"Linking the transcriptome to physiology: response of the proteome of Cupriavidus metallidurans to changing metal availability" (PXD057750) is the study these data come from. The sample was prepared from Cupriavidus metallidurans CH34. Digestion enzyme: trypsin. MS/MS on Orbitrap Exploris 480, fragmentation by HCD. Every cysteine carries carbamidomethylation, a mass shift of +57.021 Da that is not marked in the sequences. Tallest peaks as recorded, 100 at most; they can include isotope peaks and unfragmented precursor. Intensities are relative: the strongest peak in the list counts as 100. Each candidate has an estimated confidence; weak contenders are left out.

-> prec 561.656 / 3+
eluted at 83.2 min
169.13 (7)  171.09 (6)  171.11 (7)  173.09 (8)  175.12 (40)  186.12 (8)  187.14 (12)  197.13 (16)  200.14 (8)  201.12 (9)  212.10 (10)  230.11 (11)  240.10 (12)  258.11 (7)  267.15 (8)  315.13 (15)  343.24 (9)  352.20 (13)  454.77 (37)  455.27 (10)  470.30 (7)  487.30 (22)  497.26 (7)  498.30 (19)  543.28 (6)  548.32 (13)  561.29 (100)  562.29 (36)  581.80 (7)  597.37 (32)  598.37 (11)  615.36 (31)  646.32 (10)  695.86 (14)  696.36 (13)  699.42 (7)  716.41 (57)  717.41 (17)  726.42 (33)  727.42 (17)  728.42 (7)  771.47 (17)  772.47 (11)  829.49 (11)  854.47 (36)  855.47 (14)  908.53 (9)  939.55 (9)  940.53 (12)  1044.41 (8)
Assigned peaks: 175.12 -> y1, 487.30 -> y4, 615.36 -> y5, 716.41 -> y6, 829.49 -> y7, 498.30 -> b4, 597.37 -> b5, 726.42 -> b6, 854.47 -> b7, 940.53 -> y8-17, 230.11 -> int TQ, 240.10 -> int EQ-18, 258.11 -> int EQ, 598.37 -> b5 iso1, 717.41 -> y6 iso1, 727.42 -> b6 iso1, 728.42 -> b6 iso2, 855.47 -> b7 iso1
Assignment: VREIVEQLTQNVVR, probability 99%
Molecular formula: C72H127N23O23
Theoretical neutral mass: 1681.9475 Da
Protein: Ribonucleoside-diphosphate reductase (nrdA, Q1LIR6)
Location: 77-90
Order taken from the database: V1-I4, N11-V13